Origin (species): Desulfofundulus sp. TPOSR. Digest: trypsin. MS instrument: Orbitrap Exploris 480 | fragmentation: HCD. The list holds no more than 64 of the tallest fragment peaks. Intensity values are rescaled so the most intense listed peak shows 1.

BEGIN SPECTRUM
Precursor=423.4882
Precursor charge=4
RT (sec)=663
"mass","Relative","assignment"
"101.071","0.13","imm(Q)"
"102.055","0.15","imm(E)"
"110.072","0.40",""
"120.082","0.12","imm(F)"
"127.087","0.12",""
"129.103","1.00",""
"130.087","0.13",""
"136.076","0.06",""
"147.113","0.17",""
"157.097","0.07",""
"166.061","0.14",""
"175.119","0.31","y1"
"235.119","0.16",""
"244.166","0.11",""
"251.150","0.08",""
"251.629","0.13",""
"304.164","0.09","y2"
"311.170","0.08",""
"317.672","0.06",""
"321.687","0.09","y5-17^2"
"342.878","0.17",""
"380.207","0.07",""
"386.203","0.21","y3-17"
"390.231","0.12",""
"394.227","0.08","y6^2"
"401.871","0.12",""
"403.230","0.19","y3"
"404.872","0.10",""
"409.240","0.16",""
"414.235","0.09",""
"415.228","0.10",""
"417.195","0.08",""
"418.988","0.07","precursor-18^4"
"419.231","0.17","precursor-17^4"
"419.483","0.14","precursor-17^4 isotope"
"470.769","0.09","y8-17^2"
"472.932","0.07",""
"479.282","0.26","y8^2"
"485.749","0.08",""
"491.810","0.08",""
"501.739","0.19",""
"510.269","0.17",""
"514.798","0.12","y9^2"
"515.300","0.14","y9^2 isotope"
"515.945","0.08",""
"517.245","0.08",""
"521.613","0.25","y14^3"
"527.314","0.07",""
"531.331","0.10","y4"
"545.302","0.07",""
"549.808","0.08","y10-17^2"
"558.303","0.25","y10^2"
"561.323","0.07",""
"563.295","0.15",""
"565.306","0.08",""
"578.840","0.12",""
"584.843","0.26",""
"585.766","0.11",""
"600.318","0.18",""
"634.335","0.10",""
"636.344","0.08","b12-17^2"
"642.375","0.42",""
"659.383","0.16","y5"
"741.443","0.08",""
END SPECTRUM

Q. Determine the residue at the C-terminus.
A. Arginine (R).

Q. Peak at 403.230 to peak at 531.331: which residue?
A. The spacing of 128.101 matches lysine (K), whose residue mass is 128.095.

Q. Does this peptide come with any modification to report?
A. No modifications to list.

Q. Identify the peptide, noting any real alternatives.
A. KFGDKSAGLQQKVER [high]